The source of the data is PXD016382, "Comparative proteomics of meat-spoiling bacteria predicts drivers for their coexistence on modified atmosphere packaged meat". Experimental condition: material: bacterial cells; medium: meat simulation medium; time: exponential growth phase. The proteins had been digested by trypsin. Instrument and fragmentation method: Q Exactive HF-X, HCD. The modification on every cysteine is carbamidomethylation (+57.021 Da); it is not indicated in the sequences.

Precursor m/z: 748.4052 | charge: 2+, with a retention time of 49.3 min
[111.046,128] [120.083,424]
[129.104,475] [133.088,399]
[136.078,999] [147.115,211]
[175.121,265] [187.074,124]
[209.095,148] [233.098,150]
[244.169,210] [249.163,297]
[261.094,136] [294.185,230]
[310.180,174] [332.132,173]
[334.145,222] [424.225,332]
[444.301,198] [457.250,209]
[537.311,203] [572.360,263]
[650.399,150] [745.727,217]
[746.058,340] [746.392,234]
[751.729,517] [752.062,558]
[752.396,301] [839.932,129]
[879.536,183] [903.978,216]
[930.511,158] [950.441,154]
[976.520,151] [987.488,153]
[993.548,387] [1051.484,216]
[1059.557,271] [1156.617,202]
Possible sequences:
#1 EPLYNTQLLNYK	0.99
Mass error: +16.0 ppm; From protein: ABC transporter permease (CKN69_01445, A0A7Z8G6W0); Position in protein: 919-930; Precursor neutral mass: 1494.796 Da; Order not fixed by the main ion series: E1-L3, N5-Q7
Interpreted peaks:
147.115	y1
310.180	y2
424.225	y3
537.311	y4
650.399	y5
993.548	y8
1156.617	y9
129.104	y1-H2O
976.520	y8-NH3
209.095	b2-H2O
457.250	internal-NTQL
136.078	immonium Y